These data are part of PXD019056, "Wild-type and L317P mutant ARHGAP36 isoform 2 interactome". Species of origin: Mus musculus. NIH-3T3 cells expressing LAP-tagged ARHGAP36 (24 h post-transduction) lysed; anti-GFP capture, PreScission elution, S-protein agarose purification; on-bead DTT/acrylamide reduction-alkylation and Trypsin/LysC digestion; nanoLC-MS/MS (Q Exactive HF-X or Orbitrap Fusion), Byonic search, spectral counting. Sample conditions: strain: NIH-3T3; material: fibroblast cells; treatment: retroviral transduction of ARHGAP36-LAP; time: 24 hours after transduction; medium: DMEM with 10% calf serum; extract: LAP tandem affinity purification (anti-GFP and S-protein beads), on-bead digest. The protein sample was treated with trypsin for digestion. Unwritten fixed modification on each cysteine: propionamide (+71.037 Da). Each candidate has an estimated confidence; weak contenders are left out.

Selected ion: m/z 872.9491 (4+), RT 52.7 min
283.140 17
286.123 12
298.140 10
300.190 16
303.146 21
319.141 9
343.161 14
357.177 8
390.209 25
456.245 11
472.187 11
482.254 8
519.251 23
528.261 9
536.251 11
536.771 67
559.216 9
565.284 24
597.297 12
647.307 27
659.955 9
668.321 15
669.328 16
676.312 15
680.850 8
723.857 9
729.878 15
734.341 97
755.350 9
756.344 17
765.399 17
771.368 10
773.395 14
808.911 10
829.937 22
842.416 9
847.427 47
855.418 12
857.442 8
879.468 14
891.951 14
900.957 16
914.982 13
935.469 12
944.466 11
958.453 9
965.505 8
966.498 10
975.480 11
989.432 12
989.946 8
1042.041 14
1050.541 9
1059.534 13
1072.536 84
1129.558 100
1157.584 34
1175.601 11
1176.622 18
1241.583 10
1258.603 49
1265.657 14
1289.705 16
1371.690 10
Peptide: VLSPAECPQLRPPGAAVATTSLEGPQLSQESQR (near certain, 99%)
Matched intensity: 61%; Bonds covered: 17 of 32
Ions assigned:
283.140 17 int(GPQ)
286.123 12 ?
298.140 10 int(PAE)
300.190 16 b3
303.146 21 ?
319.141 9 ?
343.161 14 ?
357.177 8 ?
390.209 25 y3
456.245 11 ?
472.187 11 int(PAEC)
482.254 8 ?
519.251 23 y4
528.261 9 y9-17^2+
536.251 11 ?
536.771 67 y9^2+
559.216 9 ?
565.284 24 y10^2+
597.297 12 ?
647.307 27 y5
659.955 9 ?
668.321 15 ?
669.328 16 ?
676.312 15 ?
680.850 8 ?
723.857 9 ?
729.878 15 ?
734.341 97 y6
755.350 9 ?
756.344 17 ?
765.399 17 ?
771.368 10 b7
773.395 14 ?
808.911 10 ?
829.937 22 b16^2+
842.416 9 ?
847.427 47 y7
855.418 12 ?
857.442 8 ?
879.468 14 b17^2+
891.951 14 ?
900.957 16 ?
914.982 13 b18^2+
935.469 12 ?
944.466 11 ?
958.453 9 y8-17
965.505 8 b19^2+
966.498 10 ?
975.480 11 y8
989.432 12 ?
989.946 8 ?
1042.041 14 ?
1050.541 9 b21-18^2+
1059.534 13 b21^2+
1072.536 84 y9
1129.558 100 y10
1157.584 34 ?
1175.601 11 ?
1176.622 18 ?
1241.583 10 y11-17
1258.603 49 y11
1265.657 14 b11
1289.705 16 ?
1371.690 10 y12